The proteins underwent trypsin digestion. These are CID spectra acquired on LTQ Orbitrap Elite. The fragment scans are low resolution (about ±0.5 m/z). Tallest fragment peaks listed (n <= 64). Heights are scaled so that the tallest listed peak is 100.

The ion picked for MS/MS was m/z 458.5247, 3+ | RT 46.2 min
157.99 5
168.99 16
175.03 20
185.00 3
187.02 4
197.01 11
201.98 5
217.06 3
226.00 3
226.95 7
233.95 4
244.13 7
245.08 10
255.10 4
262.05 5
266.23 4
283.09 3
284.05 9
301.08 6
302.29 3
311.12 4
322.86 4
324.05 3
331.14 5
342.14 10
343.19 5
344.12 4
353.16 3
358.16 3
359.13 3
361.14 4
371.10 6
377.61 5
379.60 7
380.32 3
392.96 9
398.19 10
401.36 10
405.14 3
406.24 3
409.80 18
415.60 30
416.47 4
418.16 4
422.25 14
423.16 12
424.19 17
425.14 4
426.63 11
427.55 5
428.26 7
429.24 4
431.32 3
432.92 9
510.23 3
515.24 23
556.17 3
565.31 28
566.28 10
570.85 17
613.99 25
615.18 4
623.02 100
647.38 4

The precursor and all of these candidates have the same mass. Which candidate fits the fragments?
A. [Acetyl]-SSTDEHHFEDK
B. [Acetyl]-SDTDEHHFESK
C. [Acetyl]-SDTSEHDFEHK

B; [Acetyl]-SDTDEHHFESK.

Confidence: highly likely, 95%
Interpreted peaks:
623.02: y(10)(2+)
415.60: y(10)(3+)
565.31: y(9)(2+)
613.99: y(10)-H2O(2+) or b(10)(2+)
570.85: b(9)(2+)
245.08: b(2)
392.96: y(6)(2+)
432.92: b(7)(2+)
647.38: y(5)
510.23: y(4)